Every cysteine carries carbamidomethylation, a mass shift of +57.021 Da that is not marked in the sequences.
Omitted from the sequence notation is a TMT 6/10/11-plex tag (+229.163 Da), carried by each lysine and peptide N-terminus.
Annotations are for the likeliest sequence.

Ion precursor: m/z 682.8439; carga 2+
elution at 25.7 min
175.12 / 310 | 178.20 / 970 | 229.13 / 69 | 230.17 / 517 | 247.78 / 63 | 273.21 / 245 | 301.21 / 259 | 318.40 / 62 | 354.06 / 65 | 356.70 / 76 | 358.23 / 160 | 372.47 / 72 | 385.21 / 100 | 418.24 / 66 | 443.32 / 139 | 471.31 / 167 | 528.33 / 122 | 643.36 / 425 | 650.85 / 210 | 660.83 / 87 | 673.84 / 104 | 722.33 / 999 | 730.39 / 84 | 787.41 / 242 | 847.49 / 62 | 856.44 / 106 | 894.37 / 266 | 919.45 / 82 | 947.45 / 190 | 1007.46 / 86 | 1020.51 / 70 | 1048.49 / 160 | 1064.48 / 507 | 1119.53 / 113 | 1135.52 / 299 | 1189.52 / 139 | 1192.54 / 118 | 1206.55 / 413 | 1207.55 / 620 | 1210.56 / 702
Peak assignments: 175.12 = y1 | 418.24 = y4 | 722.33 = y7 | 894.37 = y9 | 1007.46 = y10 | 1064.48 = y11 | 301.21 = b1 | 358.23 = b2 | 471.31 = b3 | 528.33 = b4 | 643.36 = b5 | 730.39 = b6 | 787.41 = b7 | 947.45 = b8 | 1048.49 = b9 | 1119.53 = b10 | 229.13 = y2-NH3 | 273.21 = a1 | 443.32 = a3 | 919.45 = a8 | 673.84 = p-H2O++ | 230.17 = intact tag
Best hit: AGIGDSGCTAAR
How sure: very strong
Competing matches: none found
Modifications: only the fixed ones
Error: +1.1 ppm
Share of listed intensity explained: 56%
Backbone bonds with an ion: 11 of 11
Protein match: Immunity-related GTPase family Q protein (Irgq, Q8VIM9)
Species: Mus musculus
Observed mass: 1363.673 Da

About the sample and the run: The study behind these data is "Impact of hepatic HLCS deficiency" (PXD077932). The sample material stems from Mus musculus. The sample: run type: fraction series; material: liver; genotype: Hlcs floxed; time: 24 h fasted; tmt mix: eGFP-injected control and iCre-injected Hlcs liver knockout; fraction: 12. Enzyme: trypsin. These are HCD spectra acquired on Orbitrap Fusion Lumos.